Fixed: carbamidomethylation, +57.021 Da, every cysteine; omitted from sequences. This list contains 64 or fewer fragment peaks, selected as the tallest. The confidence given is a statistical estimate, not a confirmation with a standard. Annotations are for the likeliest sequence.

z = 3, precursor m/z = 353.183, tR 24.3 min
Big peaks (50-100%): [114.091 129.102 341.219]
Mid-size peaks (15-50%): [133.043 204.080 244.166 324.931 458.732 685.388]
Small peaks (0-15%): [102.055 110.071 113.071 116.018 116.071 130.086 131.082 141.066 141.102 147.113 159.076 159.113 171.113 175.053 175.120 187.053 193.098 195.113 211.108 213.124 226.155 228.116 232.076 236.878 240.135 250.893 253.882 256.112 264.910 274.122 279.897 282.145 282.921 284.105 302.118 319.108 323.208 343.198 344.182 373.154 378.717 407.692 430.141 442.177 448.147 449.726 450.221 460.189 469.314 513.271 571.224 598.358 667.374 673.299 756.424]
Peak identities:
147.113	y1+ +K
244.166	y2+ +P
341.219	y3+ +P
171.113	y3++
469.314	y4+ +K
598.358	y5+ +E
685.388	y6+ +S
343.198	y6++
756.424	y7+ +A
378.717	y7++
458.732	y8++ +C
302.118	b2+ +(ac)-VC
373.154	b3+ +A
460.189	b4+ +S
407.692	b7++ +EKP
129.102	y1-H2O+
130.086	y1-NH3+
226.155	y2-H2O+
323.208	y3-H2O+
667.374	y6-H2O+
449.726	y8-H2O++
450.221	y8-NH3++
284.105	b2-H2O+
442.177	b4-H2O+
571.224	b5-H2O+
114.091	a1+
274.122	a2+
131.082	int AS-CO
141.066	int AS-H2O
159.076	int AS
195.113	int PP
204.080	int CA-CO
232.076	int CA
319.108	int CAS
448.147	int CASE
102.055	imm E
133.043	imm C(cam)
Call: (ac)-VCASEKPPK
Assignment confidence: 99%
Molecular formula: C45H76N12O15S
Explained intensity: 84%
Protein match: Ubiquitin carboxyl-terminal hydrolase 5 (USP5, P45974)
Protein's organism: Homo sapiens
Residues the ladder does not order: none

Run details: Species: Homo sapiens. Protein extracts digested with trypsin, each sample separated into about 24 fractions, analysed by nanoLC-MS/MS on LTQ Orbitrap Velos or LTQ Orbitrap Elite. Cleaved with trypsin. Fragmented using HCD.